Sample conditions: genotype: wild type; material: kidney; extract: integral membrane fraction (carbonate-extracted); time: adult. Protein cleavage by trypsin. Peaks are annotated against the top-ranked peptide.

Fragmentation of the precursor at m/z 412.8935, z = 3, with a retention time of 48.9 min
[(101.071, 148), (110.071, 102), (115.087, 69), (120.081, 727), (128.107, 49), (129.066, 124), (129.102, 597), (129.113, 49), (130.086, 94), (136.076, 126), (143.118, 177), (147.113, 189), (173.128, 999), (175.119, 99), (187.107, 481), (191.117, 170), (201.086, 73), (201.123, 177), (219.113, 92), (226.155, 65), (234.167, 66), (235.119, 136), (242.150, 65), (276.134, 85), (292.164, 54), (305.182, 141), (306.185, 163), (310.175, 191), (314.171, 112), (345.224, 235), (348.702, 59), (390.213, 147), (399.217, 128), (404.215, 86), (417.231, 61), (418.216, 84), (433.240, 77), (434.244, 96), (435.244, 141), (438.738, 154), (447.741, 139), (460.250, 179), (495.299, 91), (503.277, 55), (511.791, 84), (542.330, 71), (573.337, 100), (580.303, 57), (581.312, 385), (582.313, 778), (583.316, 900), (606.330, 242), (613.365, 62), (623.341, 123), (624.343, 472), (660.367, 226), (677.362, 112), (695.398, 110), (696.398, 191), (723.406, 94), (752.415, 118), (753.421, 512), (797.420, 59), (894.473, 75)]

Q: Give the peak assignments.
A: 187.11 -> a2, 345.22 -> y3, 660.37 -> y6, 460.25 -> y4, 438.74 -> y8-H2O++, 390.21 -> y7-H2O++, 447.74 -> y8++, 399.22 -> y7++, 110.07 -> H immonium, 573.34 -> y5, 175.12 -> y1, 511.79 -> y9++, 894.47 -> y8, 797.42 -> y7, 503.28 -> y9-NH3++, 129.11 -> R immonium

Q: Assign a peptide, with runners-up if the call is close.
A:
1. DVKPHSLDGLR (near certain)

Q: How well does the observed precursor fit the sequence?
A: Calculated m/z 412.8947 implies an error of -2.9 ppm.

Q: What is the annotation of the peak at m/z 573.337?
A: It is y5 at m/z 573.337: the last 5 residues (LDGLR), charge 1+.